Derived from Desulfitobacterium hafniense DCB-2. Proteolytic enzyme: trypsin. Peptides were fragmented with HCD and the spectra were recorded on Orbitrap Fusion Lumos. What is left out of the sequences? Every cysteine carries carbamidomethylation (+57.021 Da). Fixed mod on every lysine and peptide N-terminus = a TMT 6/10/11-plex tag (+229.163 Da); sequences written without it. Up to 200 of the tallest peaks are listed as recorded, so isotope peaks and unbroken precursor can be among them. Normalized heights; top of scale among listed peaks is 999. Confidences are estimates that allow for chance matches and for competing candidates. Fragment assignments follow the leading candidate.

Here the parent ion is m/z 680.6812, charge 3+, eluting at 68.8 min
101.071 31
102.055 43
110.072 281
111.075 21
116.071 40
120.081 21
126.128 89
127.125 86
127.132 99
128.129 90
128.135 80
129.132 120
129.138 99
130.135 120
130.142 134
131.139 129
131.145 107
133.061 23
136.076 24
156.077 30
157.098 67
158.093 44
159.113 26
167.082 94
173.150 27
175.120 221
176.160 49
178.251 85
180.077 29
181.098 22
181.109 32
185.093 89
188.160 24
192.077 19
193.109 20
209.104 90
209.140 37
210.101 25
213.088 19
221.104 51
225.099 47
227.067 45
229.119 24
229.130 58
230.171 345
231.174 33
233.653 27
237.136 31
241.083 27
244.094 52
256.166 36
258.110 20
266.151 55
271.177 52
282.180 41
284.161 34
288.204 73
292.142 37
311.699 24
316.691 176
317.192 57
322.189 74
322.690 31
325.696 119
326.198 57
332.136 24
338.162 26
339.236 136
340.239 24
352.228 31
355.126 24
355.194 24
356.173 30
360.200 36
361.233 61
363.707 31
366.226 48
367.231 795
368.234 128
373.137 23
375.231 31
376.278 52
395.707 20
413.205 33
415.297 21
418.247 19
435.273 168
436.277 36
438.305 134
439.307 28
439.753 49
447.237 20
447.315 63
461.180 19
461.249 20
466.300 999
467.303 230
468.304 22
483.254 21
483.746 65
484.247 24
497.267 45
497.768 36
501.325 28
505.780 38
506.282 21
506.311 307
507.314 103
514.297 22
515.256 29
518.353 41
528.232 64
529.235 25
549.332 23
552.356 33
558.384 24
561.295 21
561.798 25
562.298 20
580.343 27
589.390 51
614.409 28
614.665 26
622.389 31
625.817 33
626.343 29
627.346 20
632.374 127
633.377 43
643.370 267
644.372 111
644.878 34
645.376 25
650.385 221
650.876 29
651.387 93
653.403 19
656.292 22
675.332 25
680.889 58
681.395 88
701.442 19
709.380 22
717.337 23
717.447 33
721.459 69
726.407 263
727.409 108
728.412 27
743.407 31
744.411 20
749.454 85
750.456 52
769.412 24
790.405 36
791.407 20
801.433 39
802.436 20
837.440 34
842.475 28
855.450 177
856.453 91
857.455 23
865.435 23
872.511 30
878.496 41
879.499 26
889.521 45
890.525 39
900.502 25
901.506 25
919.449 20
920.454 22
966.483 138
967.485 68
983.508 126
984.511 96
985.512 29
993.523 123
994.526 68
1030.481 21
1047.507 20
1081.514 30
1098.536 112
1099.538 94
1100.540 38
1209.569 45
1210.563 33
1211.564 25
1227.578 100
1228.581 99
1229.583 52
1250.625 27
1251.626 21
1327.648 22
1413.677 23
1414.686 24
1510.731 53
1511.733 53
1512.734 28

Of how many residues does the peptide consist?
The peptide has 15 residues.

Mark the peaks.
175.120 y1 +R
288.204 y2 +L
435.273 y3 +F
506.311 y4 +A
643.370 y5 +H
322.189 y5^2
790.405 y6 +M(+15.99)
395.707 y6^2
919.449 y7 +E
1047.507 y8 +Q
367.231 b1 +H
466.300 b2 +V
233.653 b2^2
282.180 b3^2 +P
650.385 b4 +S
325.696 b4^2
749.454 b5 +V
375.231 b5^2
878.496 b6 +E
439.753 b6^2
993.523 b7 +D
497.267 b7^2
561.295 b8^2 +Q
1250.625 b9 +E
625.817 b9^2
158.093 y1-17
271.177 y2-17
418.247 y3-17
626.343 y5-17
726.407 y6-64
363.707 y6-64^2
855.450 y7-64
983.508 y8-64
1030.481 y8-17
515.256 y8-18^2
1098.536 y9-64
1227.578 y10-64
1413.677 y12-64
1510.731 y13-64
632.374 b4-18
316.691 b4-18^2
366.226 b5-18^2
339.236 a1
438.305 a2
622.389 a4
721.459 a5
157.098 int(PS-28)
167.082 int(PS-18)
181.109 int(HA-28)
185.093 int(PS)
209.104 int(HA)
229.119 int(VE)
244.094 int(DQ)
258.110 int(QE)
266.151 int(VPS-18)
284.161 int(VPS)
355.126 int(EDQ-18)
356.173 int(HAF)
373.137 int(EDQ)
413.205 int(PSVE)
528.232 int(PSVED)
656.292 int(PSVEDQ)
101.071 imm Q
102.055 imm E
110.072 imm H
120.081 imm F
230.171 cleaved tag
126.128 tag reporter
127.125 tag reporter
127.132 tag reporter
128.129 tag reporter
128.135 tag reporter
129.132 tag reporter
129.138 tag reporter
130.135 tag reporter
130.142 tag reporter
131.139 tag reporter
131.145 tag reporter
111.075 imm H isotope
231.174 cleaved tag isotope
317.192 b4-18^2 isotope
322.690 y5^2 isotope
326.198 b4^2 isotope
340.239 a1 isotope
368.234 b1 isotope
436.277 y3 isotope
439.307 a2 isotope
467.303 b2 isotope
468.304 b2 2nd isotope
497.768 b7^2 isotope
507.314 y4 isotope
529.235 int(PSVED) isotope
561.798 b8^2 isotope
562.298 b8^2 2nd isotope
627.346 y5-17 isotope
633.377 b4-18 isotope
644.372 y5 isotope
645.376 y5 2nd isotope
651.387 b4 isotope
727.409 y6-64 isotope
728.412 y6-64 2nd isotope
750.456 b5 isotope
791.407 y6 isotope
856.453 y7-64 isotope
857.455 y7-64 2nd isotope
879.499 b6 isotope
920.454 y7 isotope
984.511 y8-64 isotope
985.512 y8-64 2nd isotope
994.526 b7 isotope
1099.538 y9-64 isotope
1100.540 y9-64 2nd isotope
1228.581 y10-64 isotope
1229.583 y10-64 2nd isotope
1251.626 b9 isotope
1414.686 y12-64 isotope
1511.733 y13-64 isotope
1512.734 y13-64 2nd isotope

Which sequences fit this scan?
HVPSVEDQEM(+15.99)HAFLR
Confidence in the match: confident, 99%

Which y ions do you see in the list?
y1, y2, y3, y4, y5, y6, y7 and y8.

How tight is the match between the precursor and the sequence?
The calculated value is m/z 680.6772, and the resulting error is +5.9 ppm.

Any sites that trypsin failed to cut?
Missed sites: 0.

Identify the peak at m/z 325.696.
m/z 325.696 represents b4^2, namely the first 4 residues (HVPS), charge 2+.